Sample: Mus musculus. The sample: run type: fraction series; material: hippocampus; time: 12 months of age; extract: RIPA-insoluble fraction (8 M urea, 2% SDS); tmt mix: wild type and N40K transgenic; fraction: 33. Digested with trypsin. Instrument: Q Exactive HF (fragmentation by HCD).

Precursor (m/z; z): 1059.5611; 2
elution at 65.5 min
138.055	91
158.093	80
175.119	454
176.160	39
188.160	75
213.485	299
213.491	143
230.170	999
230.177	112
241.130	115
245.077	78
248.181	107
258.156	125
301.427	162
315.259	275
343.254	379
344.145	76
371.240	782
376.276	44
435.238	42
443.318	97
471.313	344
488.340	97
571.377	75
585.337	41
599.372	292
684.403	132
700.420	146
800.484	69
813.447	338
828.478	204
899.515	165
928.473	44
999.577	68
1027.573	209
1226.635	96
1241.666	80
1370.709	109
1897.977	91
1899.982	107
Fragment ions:
175.119  y1 +R
435.238  y3 +IM[+15.9949]
343.254  b1 +[+229.1629]-L
471.313  b2 +Q
599.372  b3 +Q
700.420  b4 +T
828.478  b5 +Q
899.515  b6 +A
1027.573  b7 +Q
1241.666  b9 +VD
1370.709  b10 +E
158.093  y1-17
258.156  y2-64
371.240  y3-64
585.337  y5-64
684.403  y6-64
813.447  y7-64
928.473  y8-64
1226.635  y11-64
315.259  a1
443.318  a2
571.377  a3
800.484  a5
999.577  a7
245.077  DE internal
344.145  VDE internal
230.170  tag ion
Peptide matches:
1) [+229.1629]-LQQTQAQVDEVVDIM[+15.9949]R	99%
Modifications: a TMT 6/10/11-plex tag on the N-terminus and oxidation on M15 | Elemental formula: C86[13C]4H153N24[15N]O31S | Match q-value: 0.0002 | From protein: Vesicle-associated membrane protein 2 (Vamp2, P63044) | Location: 32-47 | Precursor neutral mass: 2117.108 Da | Residues whose order the peaks leave open: V8-D9, V11-D13, I14-M15